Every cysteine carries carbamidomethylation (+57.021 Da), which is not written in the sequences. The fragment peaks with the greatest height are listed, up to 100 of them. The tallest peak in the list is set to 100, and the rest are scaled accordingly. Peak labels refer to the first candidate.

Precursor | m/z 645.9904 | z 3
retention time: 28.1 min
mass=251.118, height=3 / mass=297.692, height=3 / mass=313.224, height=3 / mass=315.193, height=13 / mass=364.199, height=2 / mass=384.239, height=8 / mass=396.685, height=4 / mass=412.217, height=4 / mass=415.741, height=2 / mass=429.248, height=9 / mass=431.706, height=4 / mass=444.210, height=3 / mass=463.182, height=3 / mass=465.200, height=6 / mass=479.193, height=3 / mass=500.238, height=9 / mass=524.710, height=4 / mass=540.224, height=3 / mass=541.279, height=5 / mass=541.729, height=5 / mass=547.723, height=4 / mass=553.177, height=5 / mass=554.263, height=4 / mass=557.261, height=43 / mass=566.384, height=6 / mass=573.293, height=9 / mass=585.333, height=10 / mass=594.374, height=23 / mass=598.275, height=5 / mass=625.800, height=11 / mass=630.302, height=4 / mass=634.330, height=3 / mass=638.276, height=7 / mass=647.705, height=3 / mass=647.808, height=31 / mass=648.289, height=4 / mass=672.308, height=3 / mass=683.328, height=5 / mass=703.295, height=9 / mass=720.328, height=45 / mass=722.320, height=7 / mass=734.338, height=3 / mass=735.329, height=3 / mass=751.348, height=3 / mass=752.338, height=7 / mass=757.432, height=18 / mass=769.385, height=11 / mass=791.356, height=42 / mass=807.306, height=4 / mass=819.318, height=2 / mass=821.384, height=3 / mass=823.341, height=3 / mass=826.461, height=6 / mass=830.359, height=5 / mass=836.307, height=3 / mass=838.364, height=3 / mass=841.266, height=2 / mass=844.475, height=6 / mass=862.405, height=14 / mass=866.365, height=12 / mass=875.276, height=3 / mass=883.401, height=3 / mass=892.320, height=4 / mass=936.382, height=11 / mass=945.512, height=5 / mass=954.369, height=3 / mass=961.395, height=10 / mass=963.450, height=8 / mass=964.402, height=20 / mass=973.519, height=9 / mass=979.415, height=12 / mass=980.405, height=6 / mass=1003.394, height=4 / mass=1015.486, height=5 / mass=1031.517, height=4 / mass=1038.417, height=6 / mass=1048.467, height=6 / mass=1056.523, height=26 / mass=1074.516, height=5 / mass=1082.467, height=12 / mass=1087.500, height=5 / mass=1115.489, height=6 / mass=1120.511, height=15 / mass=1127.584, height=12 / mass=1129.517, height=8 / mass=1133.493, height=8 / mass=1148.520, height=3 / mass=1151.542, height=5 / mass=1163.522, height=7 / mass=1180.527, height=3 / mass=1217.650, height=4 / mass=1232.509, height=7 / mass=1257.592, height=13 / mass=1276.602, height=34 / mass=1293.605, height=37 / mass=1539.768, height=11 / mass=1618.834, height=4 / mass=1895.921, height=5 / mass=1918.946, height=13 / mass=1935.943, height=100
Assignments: [(500.238, "y4"), (557.261, "y5"), (720.328, "y6"), (791.356, "y7"), (862.405, "y8"), (431.706, "y8^2+"), (963.450, "y9"), (384.239, "b3"), (594.374, "b5"), (297.692, "b5^2+"), (757.432, "b6"), (844.475, "b7"), (973.519, "b8"), (573.293, "b10^2+"), (540.224, "y5-NH3"), (703.295, "y6-NH3"), (826.461, "b7-H2O"), (1127.584, "b10-H2O"), (566.384, "a5")]
Shortlist: {"LRNPIYSETAAYGHMGR": 0.99}
Chemical formula: C84H130N26O25S; Error: +3.7 ppm; Explained intensity: 29%; Cleavages seen: 10 of 16; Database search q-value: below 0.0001; Protein: S-adenosylmethionine synthase (metK, A5FJU1); Residues: 359-375; Species: Flavobacterium johnsoniae; Precursor neutral mass: 1934.949 Da; Residues the ladder does not order: L1-N3, P4-I5, H14-R17

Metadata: The sample analysed here came from Flavobacterium johnsoniae. Protease: trypsin. Spectra from timsTOF Pro.